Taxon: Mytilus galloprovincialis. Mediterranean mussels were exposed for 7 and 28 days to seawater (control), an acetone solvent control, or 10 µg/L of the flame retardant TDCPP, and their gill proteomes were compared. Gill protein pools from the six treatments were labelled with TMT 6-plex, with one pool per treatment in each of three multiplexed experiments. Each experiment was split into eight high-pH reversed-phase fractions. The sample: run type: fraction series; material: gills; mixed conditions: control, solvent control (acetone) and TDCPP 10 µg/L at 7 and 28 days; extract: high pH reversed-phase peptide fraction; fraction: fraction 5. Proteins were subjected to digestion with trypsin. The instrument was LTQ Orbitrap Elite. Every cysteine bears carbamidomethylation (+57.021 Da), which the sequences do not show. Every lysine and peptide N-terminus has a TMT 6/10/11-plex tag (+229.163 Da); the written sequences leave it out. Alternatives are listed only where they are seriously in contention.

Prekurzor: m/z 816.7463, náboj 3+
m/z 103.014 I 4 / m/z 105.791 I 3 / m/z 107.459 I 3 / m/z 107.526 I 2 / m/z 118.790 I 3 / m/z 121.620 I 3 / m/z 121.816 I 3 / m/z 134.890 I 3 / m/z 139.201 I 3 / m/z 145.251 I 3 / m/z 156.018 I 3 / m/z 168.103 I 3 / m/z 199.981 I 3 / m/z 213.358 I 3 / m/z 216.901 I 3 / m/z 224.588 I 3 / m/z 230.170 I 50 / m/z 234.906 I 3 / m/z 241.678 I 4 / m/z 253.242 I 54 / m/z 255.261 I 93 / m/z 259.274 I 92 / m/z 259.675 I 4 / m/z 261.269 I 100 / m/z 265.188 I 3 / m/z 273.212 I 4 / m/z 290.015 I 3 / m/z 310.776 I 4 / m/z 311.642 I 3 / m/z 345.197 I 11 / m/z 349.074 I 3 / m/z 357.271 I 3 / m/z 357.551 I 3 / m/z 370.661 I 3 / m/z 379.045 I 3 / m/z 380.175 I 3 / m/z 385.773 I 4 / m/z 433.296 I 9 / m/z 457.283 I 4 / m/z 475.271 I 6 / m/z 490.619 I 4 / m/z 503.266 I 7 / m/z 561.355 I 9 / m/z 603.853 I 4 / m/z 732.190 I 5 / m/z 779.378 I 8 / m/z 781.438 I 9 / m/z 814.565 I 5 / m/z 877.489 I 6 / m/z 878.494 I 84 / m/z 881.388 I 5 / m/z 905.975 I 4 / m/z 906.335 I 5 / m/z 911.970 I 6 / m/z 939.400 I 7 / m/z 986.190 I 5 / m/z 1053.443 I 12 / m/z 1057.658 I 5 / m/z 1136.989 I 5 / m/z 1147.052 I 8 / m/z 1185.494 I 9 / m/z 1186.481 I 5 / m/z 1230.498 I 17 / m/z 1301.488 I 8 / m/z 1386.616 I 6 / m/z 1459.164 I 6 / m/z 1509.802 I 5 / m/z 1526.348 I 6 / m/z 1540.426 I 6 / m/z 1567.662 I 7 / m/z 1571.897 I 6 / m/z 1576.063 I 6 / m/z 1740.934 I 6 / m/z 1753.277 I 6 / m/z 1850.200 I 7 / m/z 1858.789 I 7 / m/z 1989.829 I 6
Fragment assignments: y2 (433.296); y3 (561.355); y5 (781.438); y6 (878.494); b1 (345.197); b3 (503.266); b5 (779.378); b6 (939.400); b7 (1053.443); a3 (475.271); tag ion (230.170)
Peptide: DGTFECNCKPGYQGK
Match probability: 99%
Modifications: only the fixed ones | Theoretical neutral mass: 2447.2182 Da | Precursor mass error: -0.5 ppm | Protein match: Fibrillin 1 (MGAL_10B036187, A0A8B6GUZ8) | Position in protein: 375-389 | Protein's organism: Mytilus galloprovincialis | Neutral mass: 2447.217 Da